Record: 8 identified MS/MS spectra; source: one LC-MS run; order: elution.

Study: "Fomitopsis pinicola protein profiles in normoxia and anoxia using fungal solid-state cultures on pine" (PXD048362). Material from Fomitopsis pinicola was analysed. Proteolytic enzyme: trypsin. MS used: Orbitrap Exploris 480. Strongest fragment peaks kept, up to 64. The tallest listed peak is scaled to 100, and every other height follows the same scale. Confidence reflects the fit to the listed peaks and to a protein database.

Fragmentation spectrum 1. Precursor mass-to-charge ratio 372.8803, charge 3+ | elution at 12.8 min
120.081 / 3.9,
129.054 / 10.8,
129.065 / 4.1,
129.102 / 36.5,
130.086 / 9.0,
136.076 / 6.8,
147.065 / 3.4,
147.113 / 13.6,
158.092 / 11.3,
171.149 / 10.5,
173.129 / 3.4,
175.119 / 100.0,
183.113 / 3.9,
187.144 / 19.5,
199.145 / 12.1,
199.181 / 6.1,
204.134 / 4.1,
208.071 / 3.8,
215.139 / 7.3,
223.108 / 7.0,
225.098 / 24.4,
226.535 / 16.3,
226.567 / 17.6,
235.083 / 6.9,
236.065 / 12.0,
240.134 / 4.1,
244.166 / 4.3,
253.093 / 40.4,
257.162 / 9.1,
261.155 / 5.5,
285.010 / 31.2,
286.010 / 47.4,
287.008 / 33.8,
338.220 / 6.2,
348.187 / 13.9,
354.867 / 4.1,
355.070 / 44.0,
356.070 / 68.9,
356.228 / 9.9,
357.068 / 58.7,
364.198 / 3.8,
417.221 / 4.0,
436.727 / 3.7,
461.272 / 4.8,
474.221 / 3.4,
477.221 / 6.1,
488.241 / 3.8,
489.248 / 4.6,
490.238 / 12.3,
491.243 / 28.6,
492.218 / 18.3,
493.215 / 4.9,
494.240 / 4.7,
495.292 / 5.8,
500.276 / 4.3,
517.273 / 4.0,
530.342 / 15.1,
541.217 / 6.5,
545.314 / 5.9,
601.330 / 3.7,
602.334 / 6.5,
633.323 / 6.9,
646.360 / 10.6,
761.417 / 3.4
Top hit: IIEKEETVR
Conf.: 90%
Other candidates: none close
Precursor error: +0.4 ppm
Fragment assignments: 175.12: y1, 633.32: y5, 761.42: y6, 158.09: y1-NH3, 257.16: y2-NH3, 436.73: y7-H2O(2+), 199.18: a2

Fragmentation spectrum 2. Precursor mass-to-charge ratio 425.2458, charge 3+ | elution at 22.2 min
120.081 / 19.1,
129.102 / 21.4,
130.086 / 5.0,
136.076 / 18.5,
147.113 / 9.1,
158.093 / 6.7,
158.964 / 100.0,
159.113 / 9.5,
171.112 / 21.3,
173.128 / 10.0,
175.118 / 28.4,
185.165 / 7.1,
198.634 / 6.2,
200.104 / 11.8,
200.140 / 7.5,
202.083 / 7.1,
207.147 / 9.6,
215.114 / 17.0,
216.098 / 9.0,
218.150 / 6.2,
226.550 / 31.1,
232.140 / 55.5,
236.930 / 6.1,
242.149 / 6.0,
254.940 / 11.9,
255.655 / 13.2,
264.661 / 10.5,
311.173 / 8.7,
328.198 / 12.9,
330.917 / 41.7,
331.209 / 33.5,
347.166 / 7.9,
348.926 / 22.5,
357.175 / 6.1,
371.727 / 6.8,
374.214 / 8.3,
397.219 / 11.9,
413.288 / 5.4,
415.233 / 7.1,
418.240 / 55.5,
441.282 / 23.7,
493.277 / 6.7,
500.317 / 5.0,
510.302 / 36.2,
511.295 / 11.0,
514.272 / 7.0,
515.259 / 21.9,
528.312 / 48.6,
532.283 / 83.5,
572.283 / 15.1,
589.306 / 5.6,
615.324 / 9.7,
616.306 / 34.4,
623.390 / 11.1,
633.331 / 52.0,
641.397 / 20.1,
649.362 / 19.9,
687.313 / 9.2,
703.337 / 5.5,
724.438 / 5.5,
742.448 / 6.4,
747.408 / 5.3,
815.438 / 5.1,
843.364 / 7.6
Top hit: KAQISITNSVGR
Conf.: 99%
Other candidates: none close
Precursor error: +0.4 ppm
Fragment assignments: 175.12: y1, 232.14: y2, 331.21: y3, 418.24: y4, 532.28: y5, 633.33: y6, 200.14: b2, 328.20: b3, 441.28: b4, 528.31: b5, 264.66: b5(2+), 641.40: b6, 742.45: b7, 371.73: b7(2+), 158.09: y1-NH3, 215.11: y2-NH3, 514.27: y5-H2O, 515.26: y5-NH3, 615.32: y6-H2O, 616.31: y6-NH3, 815.44: y8-H2O, 311.17: b3-NH3, 510.30: b5-H2O, 255.66: b5-H2O(2+), 623.39: b6-H2O, 724.44: b7-H2O, 413.29: a4, 500.32: a5, 200.10: int(AQ), 202.08: int(NS), 216.10: int(TN), 242.15: int(QI)

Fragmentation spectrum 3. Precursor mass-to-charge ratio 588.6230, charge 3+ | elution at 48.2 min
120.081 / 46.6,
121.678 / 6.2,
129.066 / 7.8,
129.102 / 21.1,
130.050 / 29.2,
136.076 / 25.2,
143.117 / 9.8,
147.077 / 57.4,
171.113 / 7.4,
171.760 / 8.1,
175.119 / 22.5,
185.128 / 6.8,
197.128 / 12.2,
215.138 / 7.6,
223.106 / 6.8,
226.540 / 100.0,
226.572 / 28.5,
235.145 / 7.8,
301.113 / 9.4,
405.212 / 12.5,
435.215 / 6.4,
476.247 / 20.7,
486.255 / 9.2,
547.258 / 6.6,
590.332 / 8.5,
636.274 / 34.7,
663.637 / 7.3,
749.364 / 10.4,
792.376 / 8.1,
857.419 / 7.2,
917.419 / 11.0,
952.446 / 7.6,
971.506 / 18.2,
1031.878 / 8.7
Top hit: VYVHMLNGTLC(cam)ATER
Conf.: 90%
Other candidates: none close
Precursor error: -1.3 ppm
Fragment assignments: 175.12: y1, 405.21: y3, 476.25: y4, 636.27: y5, 749.36: y6, 857.42: b7, 235.15: a2, 136.08: immonium Y

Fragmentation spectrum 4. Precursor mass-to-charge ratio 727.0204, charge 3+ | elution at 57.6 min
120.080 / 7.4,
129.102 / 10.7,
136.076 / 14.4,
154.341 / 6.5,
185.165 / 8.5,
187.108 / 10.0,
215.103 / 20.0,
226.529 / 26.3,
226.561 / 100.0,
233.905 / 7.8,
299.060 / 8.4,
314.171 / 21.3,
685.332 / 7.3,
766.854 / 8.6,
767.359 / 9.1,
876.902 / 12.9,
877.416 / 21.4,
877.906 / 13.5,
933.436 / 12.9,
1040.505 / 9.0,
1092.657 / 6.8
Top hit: VDVLGYYNSQHHFEELTK
Conf.: 90%
Other candidates: none close
Precursor error: +0.5 ppm
Fragment assignments: 1040.51: y8, 685.33: y11(2+), 766.85: y12(2+), 876.90: y14(2+), 933.44: y15(2+), 215.10: b2, 314.17: b3, 129.10: y1-H2O, 187.11: a2, 120.08: immonium F, 136.08: immonium Y, 767.36: y12(2+) M+1

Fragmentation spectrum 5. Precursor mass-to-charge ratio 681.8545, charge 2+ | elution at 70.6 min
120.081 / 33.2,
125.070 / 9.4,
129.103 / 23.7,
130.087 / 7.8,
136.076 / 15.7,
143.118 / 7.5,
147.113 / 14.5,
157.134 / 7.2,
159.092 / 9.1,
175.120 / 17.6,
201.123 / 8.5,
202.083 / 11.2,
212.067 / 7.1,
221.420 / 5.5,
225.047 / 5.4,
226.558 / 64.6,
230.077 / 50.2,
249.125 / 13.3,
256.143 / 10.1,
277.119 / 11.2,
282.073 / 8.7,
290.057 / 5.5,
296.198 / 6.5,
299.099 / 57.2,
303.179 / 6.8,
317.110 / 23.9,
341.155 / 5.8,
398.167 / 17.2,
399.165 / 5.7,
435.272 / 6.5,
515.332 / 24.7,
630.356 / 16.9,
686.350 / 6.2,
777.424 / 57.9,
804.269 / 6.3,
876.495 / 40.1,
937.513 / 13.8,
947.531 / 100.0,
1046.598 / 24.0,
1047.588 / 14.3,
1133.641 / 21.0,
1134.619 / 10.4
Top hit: NDSVAVFDIVQR
Conf.: 99%
Other candidates: none close
Precursor error: +0.4 ppm
Fragment assignments: 175.12: y1, 303.18: y2, 515.33: y4, 630.36: y5, 777.42: y6, 876.50: y7, 947.53: y8, 1046.60: y9, 1133.64: y10, 230.08: b2, 317.11: b3, 212.07: b2-H2O, 299.10: b3-H2O, 398.17: b4-H2O, 202.08: a2, 120.08: immonium F

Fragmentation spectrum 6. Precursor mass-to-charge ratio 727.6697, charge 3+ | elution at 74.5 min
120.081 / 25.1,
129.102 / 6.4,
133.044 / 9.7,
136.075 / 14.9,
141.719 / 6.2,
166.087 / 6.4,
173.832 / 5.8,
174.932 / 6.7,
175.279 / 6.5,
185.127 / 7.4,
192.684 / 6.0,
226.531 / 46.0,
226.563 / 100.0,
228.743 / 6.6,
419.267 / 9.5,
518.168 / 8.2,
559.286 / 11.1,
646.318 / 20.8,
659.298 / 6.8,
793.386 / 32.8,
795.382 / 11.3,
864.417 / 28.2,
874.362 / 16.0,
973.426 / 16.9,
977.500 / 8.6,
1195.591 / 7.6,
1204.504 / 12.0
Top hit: DIEHTDYVC(cam)ALAFSPDATR
Conf.: 90%
Other candidates: none close
Precursor error: +1.3 ppm
Fragment assignments: 559.29: y5, 646.32: y6, 793.39: y7, 864.42: y8, 977.50: y9, 874.36: b7, 973.43: b8, 1204.50: b10, 659.30: b11(2+), 185.13: int(AL), 120.08: immonium F, 133.04: immonium C(cam), 136.08: immonium Y

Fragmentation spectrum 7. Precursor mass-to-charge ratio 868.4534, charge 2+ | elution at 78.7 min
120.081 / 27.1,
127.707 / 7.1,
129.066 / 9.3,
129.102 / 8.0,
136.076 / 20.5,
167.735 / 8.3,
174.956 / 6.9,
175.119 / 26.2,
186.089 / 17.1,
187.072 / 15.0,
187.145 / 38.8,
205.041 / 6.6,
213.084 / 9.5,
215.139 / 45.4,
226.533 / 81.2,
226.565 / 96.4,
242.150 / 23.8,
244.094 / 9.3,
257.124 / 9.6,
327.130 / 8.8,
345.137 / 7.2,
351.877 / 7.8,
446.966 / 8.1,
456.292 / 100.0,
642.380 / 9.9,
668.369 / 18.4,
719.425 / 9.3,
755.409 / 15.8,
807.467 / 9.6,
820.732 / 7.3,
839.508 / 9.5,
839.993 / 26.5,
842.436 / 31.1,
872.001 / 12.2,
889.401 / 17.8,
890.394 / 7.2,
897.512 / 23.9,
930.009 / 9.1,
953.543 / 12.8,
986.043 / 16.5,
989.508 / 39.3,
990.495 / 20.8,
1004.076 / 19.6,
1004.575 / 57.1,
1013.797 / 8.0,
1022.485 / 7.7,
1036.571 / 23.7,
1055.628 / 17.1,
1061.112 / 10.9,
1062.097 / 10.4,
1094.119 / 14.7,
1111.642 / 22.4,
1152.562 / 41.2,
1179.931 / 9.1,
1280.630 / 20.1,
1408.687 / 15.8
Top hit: TLIQQYFSSPDPALR
Conf.: 99%
Other candidates: none close
Precursor error: -1.1 ppm
Fragment assignments: 175.12: y1, 456.29: y4, 668.37: y6, 755.41: y7, 842.44: y8, 989.51: y9, 1152.56: y10, 1408.69: y12, 215.14: b2, 1280.63: b11, 187.15: a2, 120.08: immonium F, 136.08: immonium Y

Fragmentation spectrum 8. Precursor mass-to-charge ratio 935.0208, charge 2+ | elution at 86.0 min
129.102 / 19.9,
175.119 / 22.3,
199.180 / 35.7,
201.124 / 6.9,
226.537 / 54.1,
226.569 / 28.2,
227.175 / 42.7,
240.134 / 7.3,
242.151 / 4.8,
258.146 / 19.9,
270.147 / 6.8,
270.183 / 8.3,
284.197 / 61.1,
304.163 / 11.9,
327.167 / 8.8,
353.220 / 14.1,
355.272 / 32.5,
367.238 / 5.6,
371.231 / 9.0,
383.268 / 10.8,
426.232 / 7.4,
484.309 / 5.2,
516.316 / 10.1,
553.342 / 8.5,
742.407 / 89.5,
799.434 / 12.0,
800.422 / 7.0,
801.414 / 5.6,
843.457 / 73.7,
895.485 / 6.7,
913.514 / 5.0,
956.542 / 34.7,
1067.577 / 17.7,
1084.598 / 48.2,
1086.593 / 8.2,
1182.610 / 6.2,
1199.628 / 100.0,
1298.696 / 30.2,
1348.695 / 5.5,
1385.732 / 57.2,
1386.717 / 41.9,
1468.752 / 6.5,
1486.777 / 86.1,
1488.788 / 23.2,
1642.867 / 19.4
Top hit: LLGVTSVDQLTPELVER
Conf.: 99%
Other candidates: none close
Precursor error: +0.8 ppm
Fragment assignments: 175.12: y1, 304.16: y2, 516.32: y4, 742.41: y6, 843.46: y7, 956.54: y8, 1084.60: y9, 1199.63: y10, 1298.70: y11, 1385.73: y12, 1486.78: y13, 1642.87: y15, 227.18: b2, 284.20: b3, 383.27: b4, 484.31: b5, 913.51: b9, 1067.58: y9-NH3, 1182.61: y10-NH3, 1468.75: y13-H2O, 553.34: b6-H2O, 895.49: b9-H2O, 199.18: a2, 355.27: a4, 201.12: int(VT), 240.13: int(GVT-H2O), 242.15: int(QL), 258.15: int(GVT), 270.18: int(LGV), 371.23: int(LGVT)